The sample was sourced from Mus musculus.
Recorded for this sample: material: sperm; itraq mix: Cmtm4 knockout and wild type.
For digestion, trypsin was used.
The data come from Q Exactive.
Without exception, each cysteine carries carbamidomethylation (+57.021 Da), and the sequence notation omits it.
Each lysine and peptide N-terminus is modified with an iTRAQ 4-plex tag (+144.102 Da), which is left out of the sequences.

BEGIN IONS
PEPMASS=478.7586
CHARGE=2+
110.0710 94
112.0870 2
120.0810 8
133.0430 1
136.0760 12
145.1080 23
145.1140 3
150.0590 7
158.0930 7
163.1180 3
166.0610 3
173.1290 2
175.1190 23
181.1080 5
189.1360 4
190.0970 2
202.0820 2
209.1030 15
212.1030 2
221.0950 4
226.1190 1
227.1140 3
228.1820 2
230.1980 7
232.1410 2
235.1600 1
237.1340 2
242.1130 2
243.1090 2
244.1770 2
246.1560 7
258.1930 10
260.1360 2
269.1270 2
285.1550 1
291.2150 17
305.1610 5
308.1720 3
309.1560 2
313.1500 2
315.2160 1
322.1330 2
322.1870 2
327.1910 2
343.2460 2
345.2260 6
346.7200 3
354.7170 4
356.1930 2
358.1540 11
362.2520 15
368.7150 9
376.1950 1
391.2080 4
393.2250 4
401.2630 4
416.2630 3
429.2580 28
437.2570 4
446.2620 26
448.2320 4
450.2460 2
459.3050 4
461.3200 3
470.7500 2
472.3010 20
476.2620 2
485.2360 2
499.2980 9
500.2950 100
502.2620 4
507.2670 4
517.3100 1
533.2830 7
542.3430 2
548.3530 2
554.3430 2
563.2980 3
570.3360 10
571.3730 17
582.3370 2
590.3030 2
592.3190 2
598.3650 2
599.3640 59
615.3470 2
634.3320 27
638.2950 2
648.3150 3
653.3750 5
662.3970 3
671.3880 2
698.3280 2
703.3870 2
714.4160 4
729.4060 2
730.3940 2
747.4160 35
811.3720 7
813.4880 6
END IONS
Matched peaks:
immonium H 110.07
tag ion 145.11
y1 150.06
HA-CO internal 181.11
HA internal 209.10
y2 221.10
a1 230.20
VH internal 237.13
GNA internal 243.11
b1 258.19
NAV internal 285.16
AVH internal 308.17
b2 315.22
y3 358.15
b6^2 368.72
a3 401.26
b3 429.26
a4 472.30
b4 500.30
a5 571.37
b5-NH3 582.34
b5 599.36
Best match: LGNAVHAM
Assignment confidence: 0.98
Other contenders: none close
PTMs: only the fixed ones
Theoretical neutral mass: 955.5031 Da
Error: -0.5 ppm
Explained intensity: 53%
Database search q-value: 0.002
From protein: Carnitine O-palmitoyltransferase 1, muscle isoform (Cpt1b, Q924X2)
Residues: 274-281
Taxon: Mus musculus
Observed mass: 955.503 Da
Termini: one end was not made by the enzyme
Order not shown by the fragments: none